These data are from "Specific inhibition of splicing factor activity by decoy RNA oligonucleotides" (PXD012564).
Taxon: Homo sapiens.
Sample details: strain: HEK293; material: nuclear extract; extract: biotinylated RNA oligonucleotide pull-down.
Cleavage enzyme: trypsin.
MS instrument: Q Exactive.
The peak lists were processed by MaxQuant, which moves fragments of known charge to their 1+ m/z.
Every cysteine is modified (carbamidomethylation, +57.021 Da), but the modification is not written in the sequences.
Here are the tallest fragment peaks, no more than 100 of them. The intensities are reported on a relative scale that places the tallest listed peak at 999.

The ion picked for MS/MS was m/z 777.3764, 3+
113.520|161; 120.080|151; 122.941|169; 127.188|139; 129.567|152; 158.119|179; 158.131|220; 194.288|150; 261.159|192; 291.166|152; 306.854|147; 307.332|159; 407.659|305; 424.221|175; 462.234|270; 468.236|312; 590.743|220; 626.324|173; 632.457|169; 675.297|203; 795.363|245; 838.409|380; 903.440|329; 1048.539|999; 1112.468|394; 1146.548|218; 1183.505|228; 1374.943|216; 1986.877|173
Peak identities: y3 +SGK 291.166 | y10 1112.468 | y11 +A 1183.505 | b6 838.409 | b7²⁺ +P 468.236 | b8 +L 1048.539 | imm(F) 120.080
Top candidate: FRIEYEPLVACSSCLDVSGK 90%
Calculated mass: 2329.1083 Da
Precursor error: -0.4 ppm
Explained intensity: 37%
Backbone bonds with an ion: 6 of 19
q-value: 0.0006
Measured neutral mass: 2329.107 Da